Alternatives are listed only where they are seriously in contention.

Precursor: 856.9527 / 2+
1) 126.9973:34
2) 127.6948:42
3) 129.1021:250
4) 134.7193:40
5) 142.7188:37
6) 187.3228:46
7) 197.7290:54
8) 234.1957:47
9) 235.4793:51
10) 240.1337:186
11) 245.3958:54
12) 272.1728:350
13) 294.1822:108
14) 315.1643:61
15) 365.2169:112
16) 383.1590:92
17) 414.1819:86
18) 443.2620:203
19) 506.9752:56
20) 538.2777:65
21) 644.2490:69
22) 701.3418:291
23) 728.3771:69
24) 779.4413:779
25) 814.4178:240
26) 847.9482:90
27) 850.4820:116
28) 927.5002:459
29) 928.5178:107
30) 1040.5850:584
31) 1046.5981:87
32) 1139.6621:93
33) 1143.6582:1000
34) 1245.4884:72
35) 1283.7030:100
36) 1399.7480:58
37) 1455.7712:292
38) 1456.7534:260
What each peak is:
272.17	y(2)
538.28	y(4)
701.34	y(5)
814.42	y(6)
927.50	y(7)
1040.59	y(8)
1139.66	y(9)
1283.70	y(11)
1455.77	y(13)
728.38	y(13)^2
315.16	b(3)
240.13	b(2)-18
847.95	precursor-18^2
ID: EKGDGSVILIYHEPR
Posterior probability: 0.99
Modified residues: none
Molecular formula: C76H121N21O24
Error: +0.9 ppm
Intensity explained: 43%
Cleavages seen: 10 of 14
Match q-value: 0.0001
Observed mass: 1711.891 Da

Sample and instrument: Species listed for the study: Spodoptera frugiperda and Trichoplusia ni. Conditions of this sample: strain: High Five; material: cells; extract: tryptic peptides, high pH reversed-phase prefractionated; method: MaxQuant Andromeda peak list, HCD FTMS. The protease here was trypsin. Note that fragments of known charge are reported as if singly charged.